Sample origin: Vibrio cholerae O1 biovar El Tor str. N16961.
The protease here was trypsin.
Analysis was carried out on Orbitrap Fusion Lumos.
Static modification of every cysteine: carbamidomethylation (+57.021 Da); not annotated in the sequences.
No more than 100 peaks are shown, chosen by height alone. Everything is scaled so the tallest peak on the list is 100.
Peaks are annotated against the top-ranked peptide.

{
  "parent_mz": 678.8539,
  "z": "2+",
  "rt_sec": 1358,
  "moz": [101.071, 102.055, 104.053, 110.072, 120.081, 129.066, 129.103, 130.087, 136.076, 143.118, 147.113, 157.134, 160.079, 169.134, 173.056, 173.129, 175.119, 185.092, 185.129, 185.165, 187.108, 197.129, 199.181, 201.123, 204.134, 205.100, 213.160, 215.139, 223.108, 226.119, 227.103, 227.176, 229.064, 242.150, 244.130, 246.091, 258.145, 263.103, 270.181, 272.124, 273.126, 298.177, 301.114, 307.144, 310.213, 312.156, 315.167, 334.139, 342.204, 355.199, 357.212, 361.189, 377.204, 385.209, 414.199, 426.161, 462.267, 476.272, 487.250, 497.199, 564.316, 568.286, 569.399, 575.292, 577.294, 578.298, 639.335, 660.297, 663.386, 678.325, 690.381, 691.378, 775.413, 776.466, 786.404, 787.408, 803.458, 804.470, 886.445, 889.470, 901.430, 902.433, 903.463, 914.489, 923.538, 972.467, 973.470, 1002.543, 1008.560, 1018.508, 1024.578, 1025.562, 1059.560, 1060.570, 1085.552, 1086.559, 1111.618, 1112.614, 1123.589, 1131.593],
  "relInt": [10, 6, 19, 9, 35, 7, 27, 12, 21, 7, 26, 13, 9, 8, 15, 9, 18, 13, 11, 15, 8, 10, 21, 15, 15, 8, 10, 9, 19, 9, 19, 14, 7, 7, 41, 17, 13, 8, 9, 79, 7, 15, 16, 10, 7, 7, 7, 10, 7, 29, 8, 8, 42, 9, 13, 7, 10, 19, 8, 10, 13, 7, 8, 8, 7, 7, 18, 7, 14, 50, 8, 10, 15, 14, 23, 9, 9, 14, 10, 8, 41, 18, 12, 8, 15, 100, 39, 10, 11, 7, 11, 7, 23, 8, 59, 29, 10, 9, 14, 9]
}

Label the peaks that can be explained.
{"147.113": "y1 +K", "204.134": "y2 +G", "564.316": "y5 +NFV", "663.386": "y6 +V", "776.466": "y7 +I", "923.538": "y8 +F", "462.267": "y8 2+", "1024.578": "y9 +T", "1111.618": "y10 +S", "246.091": "b2 +MN", "129.103": "y1-H2O", "130.087": "y1-NH3", "187.108": "y2-NH3", "229.064": "b2-NH3", "104.053": "M immonium", "120.081": "F immonium", "1112.614": "y10 isotope"}

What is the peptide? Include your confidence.
MNSTFIVNFVGK (very strong)
Another precursor seems to contribute: DGVIADFYVTEK (2+), giving b2 173.056, b3 272.124, y3 377.204, b4 385.209, y4 476.272, y5 639.335, y6 786.404, y7 901.430, y8 972.467, y9 1085.552